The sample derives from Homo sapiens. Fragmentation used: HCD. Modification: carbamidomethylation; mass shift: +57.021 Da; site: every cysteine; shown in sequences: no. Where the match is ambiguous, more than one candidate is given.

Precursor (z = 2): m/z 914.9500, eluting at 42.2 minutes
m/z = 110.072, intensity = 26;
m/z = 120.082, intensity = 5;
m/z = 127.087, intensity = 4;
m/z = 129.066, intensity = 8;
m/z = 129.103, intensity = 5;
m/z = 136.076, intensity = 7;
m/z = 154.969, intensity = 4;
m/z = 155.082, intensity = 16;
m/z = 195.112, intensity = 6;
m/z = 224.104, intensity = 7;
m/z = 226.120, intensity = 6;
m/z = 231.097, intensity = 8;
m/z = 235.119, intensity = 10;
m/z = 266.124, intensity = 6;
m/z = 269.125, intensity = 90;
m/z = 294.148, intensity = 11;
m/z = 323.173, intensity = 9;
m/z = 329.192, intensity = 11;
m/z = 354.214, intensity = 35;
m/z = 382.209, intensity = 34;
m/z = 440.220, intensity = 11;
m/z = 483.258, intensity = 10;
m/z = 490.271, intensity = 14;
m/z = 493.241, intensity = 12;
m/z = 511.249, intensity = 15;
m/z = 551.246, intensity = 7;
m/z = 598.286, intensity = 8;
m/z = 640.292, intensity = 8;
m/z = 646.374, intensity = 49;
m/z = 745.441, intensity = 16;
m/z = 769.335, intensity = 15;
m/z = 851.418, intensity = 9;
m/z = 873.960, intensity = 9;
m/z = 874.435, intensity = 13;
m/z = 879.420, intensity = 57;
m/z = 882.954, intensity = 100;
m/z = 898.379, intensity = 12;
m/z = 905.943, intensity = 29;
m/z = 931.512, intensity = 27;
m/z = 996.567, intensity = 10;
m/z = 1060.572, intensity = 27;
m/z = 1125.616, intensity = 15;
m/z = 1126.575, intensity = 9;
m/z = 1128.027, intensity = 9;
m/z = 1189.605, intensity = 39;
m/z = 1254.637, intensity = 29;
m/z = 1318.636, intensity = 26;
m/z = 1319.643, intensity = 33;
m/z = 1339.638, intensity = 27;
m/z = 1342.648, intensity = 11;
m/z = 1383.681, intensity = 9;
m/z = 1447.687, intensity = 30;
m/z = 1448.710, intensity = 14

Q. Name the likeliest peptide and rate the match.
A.
#1 PGNLEEEEWVRPVM[+15.9949]K (prob. 99%)

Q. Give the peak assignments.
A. prec-CH4SO++ = 882.95, b3 = 269.13, y5 = 646.37, y9 = 1189.61, a4 = 354.21, b4 = 382.21, y10 isotope = 1319.64, y11 = 1447.69, prec-H2O++ = 905.94, b11 = 1339.64, y7 = 931.51, y8 = 1060.57, y10 = 1318.64, b2 = 155.08, y6 = 745.44, b5 = 511.25, b7 = 769.34, y4 = 490.27, b8 = 898.38, b5-H2O = 493.24, y2 = 294.15, y8-CH4SO = 996.57, a5 = 483.26, b6 = 640.29, y1-H2O = 129.10, a2 = 127.09

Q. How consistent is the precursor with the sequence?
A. Calculated m/z 914.9485 implies an error of +1.6 ppm.

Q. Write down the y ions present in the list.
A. y2, y4, y5, y6, y7, y8, y9, y10 and y11.

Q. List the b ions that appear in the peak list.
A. b2, b3, b4, b5, b6, b7, b8 and b11.